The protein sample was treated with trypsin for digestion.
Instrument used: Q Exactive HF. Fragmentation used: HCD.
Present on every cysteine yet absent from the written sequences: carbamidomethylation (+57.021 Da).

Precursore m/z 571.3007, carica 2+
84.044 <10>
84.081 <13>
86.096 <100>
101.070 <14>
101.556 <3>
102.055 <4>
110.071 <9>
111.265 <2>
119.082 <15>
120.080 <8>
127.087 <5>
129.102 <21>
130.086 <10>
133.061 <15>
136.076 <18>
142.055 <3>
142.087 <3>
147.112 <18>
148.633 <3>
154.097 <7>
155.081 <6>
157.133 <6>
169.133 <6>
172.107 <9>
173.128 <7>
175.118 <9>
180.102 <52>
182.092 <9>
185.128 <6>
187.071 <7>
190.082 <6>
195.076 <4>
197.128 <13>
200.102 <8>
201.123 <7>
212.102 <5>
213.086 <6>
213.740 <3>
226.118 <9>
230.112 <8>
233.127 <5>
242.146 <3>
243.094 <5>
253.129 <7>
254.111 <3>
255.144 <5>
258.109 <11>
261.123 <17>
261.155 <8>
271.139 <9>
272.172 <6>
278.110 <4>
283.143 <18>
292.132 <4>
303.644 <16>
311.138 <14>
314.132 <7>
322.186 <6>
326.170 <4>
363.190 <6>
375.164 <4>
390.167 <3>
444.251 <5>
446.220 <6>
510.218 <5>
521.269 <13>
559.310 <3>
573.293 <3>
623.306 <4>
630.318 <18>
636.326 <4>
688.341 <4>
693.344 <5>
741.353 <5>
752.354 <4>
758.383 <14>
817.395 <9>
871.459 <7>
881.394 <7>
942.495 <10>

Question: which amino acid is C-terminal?
Arginine [R].

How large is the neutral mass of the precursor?
Evaluating 2 × (m/z − 1.00728) gives 1140.587 Da.

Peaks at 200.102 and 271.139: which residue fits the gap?
Between the peaks lies a gap of 71.037, matching alanine (A), for which the residue mass is 71.037.

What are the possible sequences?
QAALQGEATPR
Certainty: 0.99
Other candidates: nothing close

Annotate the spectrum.
84.044 = imm(E-H2O), 86.096 = imm(L/I), 101.070 = a1, 102.055 = imm(E), 172.107 = a2, 175.118 = y1, 182.092 = b2-H2O, 200.102 = b2, 253.129 = b3-H2O, 254.111 = b3-NH3, 255.144 = y2-NH3, 258.109 = internal GEA, 271.139 = b3, 272.172 = y2, 444.251 = y4, 573.293 = y5, 630.318 = y6, 741.353 = y7-NH3, 752.354 = b8-NH3, 871.459 = y8, 942.495 = y9
Probably mixed in: LM[Oxidation]EEIM[Oxidation]SEK (2+), giving 147.112 = y1, 390.167 = b3, 510.218 = y4, 623.306 = y5, 881.394 = y7